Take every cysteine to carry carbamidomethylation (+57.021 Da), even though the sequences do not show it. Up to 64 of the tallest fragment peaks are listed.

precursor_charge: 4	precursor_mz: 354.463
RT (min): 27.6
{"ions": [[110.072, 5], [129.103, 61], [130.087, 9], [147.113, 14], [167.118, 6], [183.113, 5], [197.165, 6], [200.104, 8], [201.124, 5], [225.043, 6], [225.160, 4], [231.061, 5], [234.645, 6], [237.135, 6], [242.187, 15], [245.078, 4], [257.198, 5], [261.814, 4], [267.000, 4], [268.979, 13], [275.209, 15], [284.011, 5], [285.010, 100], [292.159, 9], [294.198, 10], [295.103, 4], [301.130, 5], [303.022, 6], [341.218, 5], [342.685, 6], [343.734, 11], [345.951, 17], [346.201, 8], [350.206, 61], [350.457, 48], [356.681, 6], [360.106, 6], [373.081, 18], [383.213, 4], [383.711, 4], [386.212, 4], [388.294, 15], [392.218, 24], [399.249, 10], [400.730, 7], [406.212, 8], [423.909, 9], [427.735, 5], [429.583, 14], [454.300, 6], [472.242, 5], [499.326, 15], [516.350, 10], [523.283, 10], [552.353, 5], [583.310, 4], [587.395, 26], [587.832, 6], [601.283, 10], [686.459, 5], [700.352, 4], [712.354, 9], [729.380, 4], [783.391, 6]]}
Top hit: KLKDDEVAQLKK (firm)
PTMs: none
Chemical formula: C62H111N17O20
Explained intensity: 54%
Cleavages seen: 9 of 11
From protein: L-lactate dehydrogenase B chain (LDHB, P07195)
Location: 308-319
Neutral mass: 1413.823 Da
Order not fixed by the main ion series: D4-E6
Fragment matches:
m/z 350.206: parent-NH3 4+
m/z 129.103: y1-H2O
m/z 350.457: parent-NH3 4+ isotope
m/z 587.395: y5
m/z 388.294: y3
m/z 499.326: y4-NH3
m/z 242.187: b2
m/z 275.209: y2
m/z 147.113: y1
m/z 429.583: y11 3+
m/z 343.734: y6 2+
m/z 516.350: y4
m/z 523.283: y9 2+
m/z 294.198: y5 2+
m/z 399.249: y7-H2O 2+
m/z 292.159: b5-NH3 2+
m/z 712.354: b6-NH3
m/z 130.087: y1-NH3
m/z 406.212: b7-NH3 2+
m/z 356.681: b6-NH3 2+
m/z 360.106: DDE internal
m/z 234.645: b4-NH3 2+
m/z 257.198: y2-H2O
m/z 686.459: y6
m/z 472.242: LKDD internal
m/z 729.380: b6
m/z 225.160: b2-NH3
m/z 583.310: b5-NH3

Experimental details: Derived from Homo sapiens. Precursor fragmentation: HCD.